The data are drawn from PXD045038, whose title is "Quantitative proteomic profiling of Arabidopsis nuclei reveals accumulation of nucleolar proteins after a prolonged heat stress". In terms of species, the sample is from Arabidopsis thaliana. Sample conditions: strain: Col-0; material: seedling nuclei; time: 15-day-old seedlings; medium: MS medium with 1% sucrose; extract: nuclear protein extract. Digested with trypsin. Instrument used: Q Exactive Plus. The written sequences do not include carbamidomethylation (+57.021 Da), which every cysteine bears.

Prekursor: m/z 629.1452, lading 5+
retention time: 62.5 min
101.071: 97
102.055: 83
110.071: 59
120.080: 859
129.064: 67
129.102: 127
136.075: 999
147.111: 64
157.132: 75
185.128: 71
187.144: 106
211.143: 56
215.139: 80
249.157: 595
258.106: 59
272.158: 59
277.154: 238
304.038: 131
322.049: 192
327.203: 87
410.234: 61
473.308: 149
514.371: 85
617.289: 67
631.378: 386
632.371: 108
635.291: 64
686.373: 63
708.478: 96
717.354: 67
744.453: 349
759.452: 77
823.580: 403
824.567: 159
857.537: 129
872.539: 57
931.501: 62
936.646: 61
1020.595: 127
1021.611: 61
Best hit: YLAGETFTLTDLHHIPAIQYLLGTPTKK
Match confidence: probable
Modifications: none
Formula: C147H229N35O41
Error: -0.4 ppm
Bonds covered: 8 of 27
Interpreted peaks: 101.071 -> imm. Q | 102.055 -> imm. E | 110.071 -> imm. H | 120.080 -> imm. F | 129.064 -> int(AG) | 129.102 -> y1-H2O | 136.075 -> imm. Y | 147.111 -> y1 | 157.132 -> int(LA-CO) | 185.128 -> int(LA) | 211.143 -> int(IP) | 249.157 -> a2 | 258.106 -> int(AGE) | 272.158 -> int(LGT) | 277.154 -> b2 | 410.234 -> int(PAIQ) | 473.308 -> y4 | 617.289 -> b6-H2O | 631.378 -> y6 | 635.291 -> b6 | 744.453 -> y7 | 857.537 -> y8 | 1020.595 -> y9